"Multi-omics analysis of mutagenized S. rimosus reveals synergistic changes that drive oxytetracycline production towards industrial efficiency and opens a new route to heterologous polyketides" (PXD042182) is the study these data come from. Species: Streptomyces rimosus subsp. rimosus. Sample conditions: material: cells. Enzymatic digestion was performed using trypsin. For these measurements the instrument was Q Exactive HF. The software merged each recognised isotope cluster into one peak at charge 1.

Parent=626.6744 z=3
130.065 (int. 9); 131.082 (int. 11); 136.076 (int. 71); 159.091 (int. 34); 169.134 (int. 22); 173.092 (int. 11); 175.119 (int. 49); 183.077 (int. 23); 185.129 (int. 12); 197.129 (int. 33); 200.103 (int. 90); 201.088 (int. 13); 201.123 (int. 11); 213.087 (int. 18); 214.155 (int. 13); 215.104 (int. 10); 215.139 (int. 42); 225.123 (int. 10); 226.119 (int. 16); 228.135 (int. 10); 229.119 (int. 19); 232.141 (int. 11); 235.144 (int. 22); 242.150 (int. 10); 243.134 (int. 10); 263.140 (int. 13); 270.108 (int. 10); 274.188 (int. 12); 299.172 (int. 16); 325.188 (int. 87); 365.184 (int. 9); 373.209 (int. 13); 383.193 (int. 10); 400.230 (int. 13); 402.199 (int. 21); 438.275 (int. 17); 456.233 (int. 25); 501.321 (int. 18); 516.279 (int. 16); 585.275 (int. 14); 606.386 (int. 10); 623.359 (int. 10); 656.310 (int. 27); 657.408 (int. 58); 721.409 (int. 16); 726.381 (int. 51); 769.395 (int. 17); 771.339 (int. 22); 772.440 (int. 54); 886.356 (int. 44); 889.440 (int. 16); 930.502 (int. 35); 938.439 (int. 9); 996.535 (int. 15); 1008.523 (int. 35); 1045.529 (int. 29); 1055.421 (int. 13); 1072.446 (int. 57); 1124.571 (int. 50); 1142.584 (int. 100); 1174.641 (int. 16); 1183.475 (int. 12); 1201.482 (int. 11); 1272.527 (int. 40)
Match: no peptide assigned
Observed mass: 1877.001 Da